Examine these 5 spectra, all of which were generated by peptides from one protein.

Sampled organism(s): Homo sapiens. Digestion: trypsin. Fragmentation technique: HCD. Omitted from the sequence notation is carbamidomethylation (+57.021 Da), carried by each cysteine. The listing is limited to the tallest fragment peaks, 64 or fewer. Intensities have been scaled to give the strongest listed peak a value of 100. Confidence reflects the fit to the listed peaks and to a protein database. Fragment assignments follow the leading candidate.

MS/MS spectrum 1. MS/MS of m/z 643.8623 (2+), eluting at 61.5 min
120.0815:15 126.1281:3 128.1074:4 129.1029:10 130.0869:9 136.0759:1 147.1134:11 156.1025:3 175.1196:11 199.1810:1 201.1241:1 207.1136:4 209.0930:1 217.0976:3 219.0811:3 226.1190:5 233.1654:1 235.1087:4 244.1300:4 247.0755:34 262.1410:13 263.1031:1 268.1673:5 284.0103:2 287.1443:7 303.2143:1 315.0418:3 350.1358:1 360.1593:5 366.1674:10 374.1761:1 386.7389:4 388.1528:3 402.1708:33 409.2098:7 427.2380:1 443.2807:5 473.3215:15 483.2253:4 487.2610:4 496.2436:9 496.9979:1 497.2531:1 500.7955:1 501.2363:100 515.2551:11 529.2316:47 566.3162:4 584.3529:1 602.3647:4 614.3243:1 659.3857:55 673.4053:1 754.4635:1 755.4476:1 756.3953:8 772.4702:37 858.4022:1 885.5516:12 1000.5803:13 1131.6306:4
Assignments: 175.1196: y1 +R; 303.2143: y2 +K; 473.3215: y4 +GL; 602.3647: y5 +E; 659.3857: y6 +G; 772.4702: y7 +L; 386.7389: y7++; 885.5516: y8 +L; 443.2807: y8++; 1000.5803: y9 +D; 500.7955: y9++; 1131.6306: y10 +M; 566.3162: y10++; 156.1025: b1 +(+42.01)-L; 287.1443: b2 +M; 402.1708: b3 +D; 515.2551: b4 +L; 584.3529: y5-H2O; 754.4635: y7-H2O; 755.4476: y7-NH3; 128.1074: a1; 374.1761: a3; 487.2610: a4; 360.1593: internal MDL
Call: (+42.01)-LMDLLGEGLKR
Reliability: 0.99

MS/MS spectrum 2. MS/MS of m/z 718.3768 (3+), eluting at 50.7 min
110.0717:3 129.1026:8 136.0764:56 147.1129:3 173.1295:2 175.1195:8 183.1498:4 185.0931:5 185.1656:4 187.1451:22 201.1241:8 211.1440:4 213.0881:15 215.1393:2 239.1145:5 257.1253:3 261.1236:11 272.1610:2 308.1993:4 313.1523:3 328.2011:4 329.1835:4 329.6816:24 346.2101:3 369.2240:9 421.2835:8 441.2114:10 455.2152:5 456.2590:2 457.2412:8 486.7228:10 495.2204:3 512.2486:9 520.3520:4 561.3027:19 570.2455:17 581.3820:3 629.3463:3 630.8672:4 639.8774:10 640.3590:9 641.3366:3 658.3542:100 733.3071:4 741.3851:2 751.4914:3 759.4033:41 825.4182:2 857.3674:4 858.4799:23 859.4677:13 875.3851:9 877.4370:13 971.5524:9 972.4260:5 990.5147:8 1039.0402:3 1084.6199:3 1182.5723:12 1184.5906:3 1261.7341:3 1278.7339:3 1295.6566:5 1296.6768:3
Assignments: 147.1129: y1 +K; 346.2101: y3 +QA; 561.3027: y5 +SQ; 658.3542: y6 +P; 329.6816: y6++; 759.4033: y7 +T; 858.4799: y8 +V; 971.5524: y9 +L; 1278.7339: y12 +PPL; 639.8774: y12++; 875.3851: b8; 972.4260: b9 +P; 1182.5723: b11 +PL; 1295.6566: b12 +L; 129.1026: y1-H2O; 201.1241: y2-NH3; 328.2011: y3-H2O; 329.1835: y3-NH3; 456.2590: y4-H2O; 457.2412: y4-NH3; 641.3366: y6-NH3; 741.3851: y7-H2O; 1261.7341: y12-NH3; 630.8672: y12-H2O++; 857.3674: b8-H2O; 183.1498: internal PL-CO; 185.0931: internal PS; 211.1440: internal PL; 213.0881: internal PD; 257.1253: internal QQ; 261.1236: internal YP; 308.1993: internal PPL; 313.1523: internal PSQ; 421.2835: internal PPLL; 441.2114: internal PSQQ; 455.2152: internal PDLE; 512.2486: internal PSQQA; 520.3520: internal PPLLV; 570.2455: internal PDLEN(+0.98); 136.0764: Imm-Y
Call: AAYPDLEN(+0.98)PPLLVTPSQQAK
Reliability: 0.99

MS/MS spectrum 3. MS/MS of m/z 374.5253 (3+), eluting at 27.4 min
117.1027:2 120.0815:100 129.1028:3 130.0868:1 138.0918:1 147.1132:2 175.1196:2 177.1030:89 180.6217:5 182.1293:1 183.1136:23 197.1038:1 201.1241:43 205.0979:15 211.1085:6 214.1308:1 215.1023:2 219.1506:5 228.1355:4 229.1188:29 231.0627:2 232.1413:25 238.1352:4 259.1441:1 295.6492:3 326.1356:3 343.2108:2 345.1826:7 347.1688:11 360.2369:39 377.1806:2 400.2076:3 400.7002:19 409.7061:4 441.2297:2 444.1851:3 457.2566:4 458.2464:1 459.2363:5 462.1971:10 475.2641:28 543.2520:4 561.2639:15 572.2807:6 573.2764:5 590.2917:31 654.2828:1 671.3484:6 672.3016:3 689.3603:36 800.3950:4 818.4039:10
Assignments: 147.1132: y1 +K; 360.2369: y3 +GR; 180.6217: y3++; 475.2641: y4 +D; 238.1352: y4++; 590.2917: y5 +D; 295.6492: y5++; 689.3603: y6 +V; 345.1826: y6++; 818.4039: y7 +Q(+0.98); 409.7061: y7++; 459.2363: y8++ +V; 205.0979: b2 +GF; 129.1028: y1-H2O; 130.0868: y1-NH3; 343.2108: y3-NH3; 457.2566: y4-H2O; 572.2807: y5-H2O; 671.3484: y6-H2O; 800.3950: y7-H2O; 400.7002: y7-H2O++; 177.1030: a2; 201.1241: internal VQ(+0.98)-CO; 214.1308: internal GR; 215.1023: internal VD; 229.1188: internal VQ(+0.98); 231.0627: internal DD; 444.1851: internal DDGR; 120.0815: Imm-F
Call: GFVQ(+0.98)VDDGRK
Reliability: 0.99

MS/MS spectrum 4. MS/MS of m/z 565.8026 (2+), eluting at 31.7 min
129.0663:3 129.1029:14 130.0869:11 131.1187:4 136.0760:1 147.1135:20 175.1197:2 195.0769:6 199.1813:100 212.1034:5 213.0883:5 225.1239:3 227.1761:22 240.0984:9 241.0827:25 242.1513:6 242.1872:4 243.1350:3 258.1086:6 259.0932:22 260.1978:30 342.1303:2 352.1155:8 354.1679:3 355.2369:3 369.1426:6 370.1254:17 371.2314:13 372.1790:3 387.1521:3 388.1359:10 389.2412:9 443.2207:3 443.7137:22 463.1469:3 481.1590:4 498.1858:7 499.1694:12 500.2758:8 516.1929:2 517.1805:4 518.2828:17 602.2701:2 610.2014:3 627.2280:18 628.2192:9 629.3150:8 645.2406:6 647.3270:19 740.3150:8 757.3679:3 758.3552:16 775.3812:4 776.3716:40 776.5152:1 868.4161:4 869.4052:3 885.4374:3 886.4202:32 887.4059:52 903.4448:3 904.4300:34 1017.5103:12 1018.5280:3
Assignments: 147.1135: y1 +K; 260.1978: y2 +I; 389.2412: y3 +E; 518.2828: y4 +E; 647.3270: y5 +E; 776.3716: y6 +Q(+0.98); 904.4300: y7 +Q; 1017.5103: y8 +L; 227.1761: b2 +LL; 355.2369: b3 +Q; 129.1029: y1-H2O; 130.0869: y1-NH3; 242.1872: y2-H2O; 371.2314: y3-H2O; 500.2758: y4-H2O; 629.3150: y5-H2O; 758.3552: y6-H2O; 886.4202: y7-H2O; 887.4059: y7-NH3; 443.7137: y7-H2O++; 199.1813: a2; 225.1239: internal EI-H2O; 241.0827: internal Q(+0.98)E-H2O; 242.1513: internal LQ; 243.1350: internal EI; 258.1086: internal QQ(+0.98); 259.0932: internal Q(+0.98)E; 354.1679: internal EEI-H2O; 369.1426: internal QQ(+0.98)E-H2O; 370.1254: internal Q(+0.98)EE-H2O; 372.1790: internal EEI; 387.1521: internal QQ(+0.98)E; 388.1359: internal Q(+0.98)EE; 516.1929: internal QQ(+0.98)EE; 517.1805: internal Q(+0.98)EEE
Call: LLQQ(+0.98)EEEIK
Reliability: 0.95

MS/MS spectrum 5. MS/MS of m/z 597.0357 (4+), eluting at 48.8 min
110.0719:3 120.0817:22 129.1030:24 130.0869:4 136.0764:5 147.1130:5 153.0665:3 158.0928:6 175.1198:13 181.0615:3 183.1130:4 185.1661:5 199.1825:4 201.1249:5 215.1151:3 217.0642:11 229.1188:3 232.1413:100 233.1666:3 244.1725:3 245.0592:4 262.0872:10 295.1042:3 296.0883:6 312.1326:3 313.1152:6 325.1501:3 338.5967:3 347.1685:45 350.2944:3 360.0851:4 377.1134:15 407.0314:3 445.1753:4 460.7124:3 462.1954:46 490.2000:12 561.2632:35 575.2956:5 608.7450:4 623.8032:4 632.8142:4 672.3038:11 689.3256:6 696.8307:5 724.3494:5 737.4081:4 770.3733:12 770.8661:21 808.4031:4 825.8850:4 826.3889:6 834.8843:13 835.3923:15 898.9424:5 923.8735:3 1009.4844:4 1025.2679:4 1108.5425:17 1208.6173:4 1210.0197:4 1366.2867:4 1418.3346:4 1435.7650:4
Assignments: 175.1198: y1 +R; 232.1413: y2 +G; 347.1685: y3 +D; 462.1954: y4 +D; 561.2632: y5 +V; 689.3256: y6 +Q; 696.8307: y12++; 770.3733: y13++ +F; 834.8843: y14++ +E; 898.9424: y15++ +K; 262.0872: b2 +M(+15.99)N; 377.1134: b3 +D; 490.2000: b4 +I; 158.0928: y1-NH3; 215.1151: y2-NH3; 445.1753: y4-NH3; 672.3038: y6-NH3; 623.8032: y11-NH3++; 825.8850: y14-H2O++; 245.0592: b2-NH3; 313.1152: b3-CH4SO; 360.0851: b3-NH3; 201.1249: internal DI-CO; 229.1188: internal DI; 120.0817: Imm-F; 826.3889: y14-H2O++ isotope; 835.3923: y14++ isotope
Call: M(+15.99)NDIVKEFEDRGFVQVDDGR
Reliability: 0.99

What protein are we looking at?
Arginine--tRNA ligase, cytoplasmic (RARS1, P54136).

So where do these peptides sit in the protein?
LLQQEEEIK (12-20), AAYPDLENPPLLVTPSQQAK (90-109), MNDIVKEFEDRGFVQVDDGR (342-361), GFVQVDDGRK (353-362), LMDLLGEGLKR (462-472).

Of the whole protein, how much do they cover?
Sequence coverage: 61/660 residues, 9%.